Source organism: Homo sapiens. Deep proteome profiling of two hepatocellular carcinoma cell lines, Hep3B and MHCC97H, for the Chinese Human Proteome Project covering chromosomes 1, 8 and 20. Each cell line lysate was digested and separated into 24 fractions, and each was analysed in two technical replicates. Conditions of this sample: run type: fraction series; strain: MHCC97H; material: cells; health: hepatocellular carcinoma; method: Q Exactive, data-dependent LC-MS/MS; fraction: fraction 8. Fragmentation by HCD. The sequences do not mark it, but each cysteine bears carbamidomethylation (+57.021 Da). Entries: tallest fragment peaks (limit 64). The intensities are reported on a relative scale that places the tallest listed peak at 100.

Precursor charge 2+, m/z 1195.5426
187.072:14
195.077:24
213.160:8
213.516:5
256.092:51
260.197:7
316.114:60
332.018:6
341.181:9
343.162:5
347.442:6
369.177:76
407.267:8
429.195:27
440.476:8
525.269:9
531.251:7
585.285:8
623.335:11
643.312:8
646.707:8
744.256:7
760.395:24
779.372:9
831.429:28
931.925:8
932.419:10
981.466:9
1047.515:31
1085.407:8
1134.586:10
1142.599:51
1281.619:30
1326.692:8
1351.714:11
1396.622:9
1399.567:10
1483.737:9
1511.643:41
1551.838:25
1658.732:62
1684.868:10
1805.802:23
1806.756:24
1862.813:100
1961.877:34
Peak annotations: 260.197 (y2 +LK) | 407.267 (y3 +F) | 623.335 (y5 +SE) | 760.395 (y6 +H) | 831.429 (y7 +A) | 1047.515 (y9 +SE) | 1281.619 (y11 +SF) | 1396.622 (y12 +D) | 1511.643 (y13 +D) | 1658.732 (y14 +F) | 1805.802 (y15 +F) | 1862.813 (y16 +G) | 931.925 (y16(2+)) | 1961.877 (y17 +V) | 981.466 (y17(2+)) | 316.114 (b3 +[+42.0106]-DAS) | 429.195 (b4 +I) | 585.285 (b6 +VG) | 213.160 (int. IV) | 932.419 (y16(2+) M+1)
Proposed sequence: [+42.0106]-DASIVGFFDDSFSEAHSEFLK (0.99)
Modified residues: acetylation on the N-terminus; Bonds covered: 14 of 20; Protein: Protein disulfide-isomerase A3 (PDIA3, P30101); Taxon: Homo sapiens